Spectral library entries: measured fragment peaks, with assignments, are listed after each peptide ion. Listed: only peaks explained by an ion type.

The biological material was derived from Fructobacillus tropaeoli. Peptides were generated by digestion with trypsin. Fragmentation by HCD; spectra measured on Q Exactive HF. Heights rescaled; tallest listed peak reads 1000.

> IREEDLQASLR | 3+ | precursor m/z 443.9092
756.39; I=35 <b6+>
643.30; I=383 <b5+>
625.29; I=20 <b5-H2O+>
574.33; I=114 <y5+>
557.30; I=149 <y5-NH3+>
556.32; I=17 <y5-H2O+>
530.22; I=18 <int. REED>
528.28; I=45 <b4+>
500.28; I=17 <a4+>
446.27; I=468 <y4+>
429.25; I=20 <y4-NH3+>
428.26; I=26 <y4-H2O+>
399.23; I=17 <b3+>
375.23; I=197 <y3+>
358.21; I=20 <y3-NH3+>
322.16; I=26 <b5++>
288.20; I=52 <y2+>
278.66; I=42 <y5-H2O++>
271.18; I=43 <y2-NH3+>
270.19; I=24 <b2+>
253.17; I=54 <b2-NH3+>
242.15; I=12 <int. LQ>
201.12; I=52 <int. SL>
175.12; I=193 <y1+>
173.13; I=31 <int. SL-CO>
158.09; I=45 <y1-NH3+>
112.09; I=16 <immonium R-NH3>
102.06; I=24 <immonium E>
101.07; I=200 <immonium Q>
88.04; I=17 <immonium D>
86.10; I=1000 <immonium L/I>
84.04; I=292 <immonium E-H2O>
60.05; I=13 <immonium S>
Conf.: 99%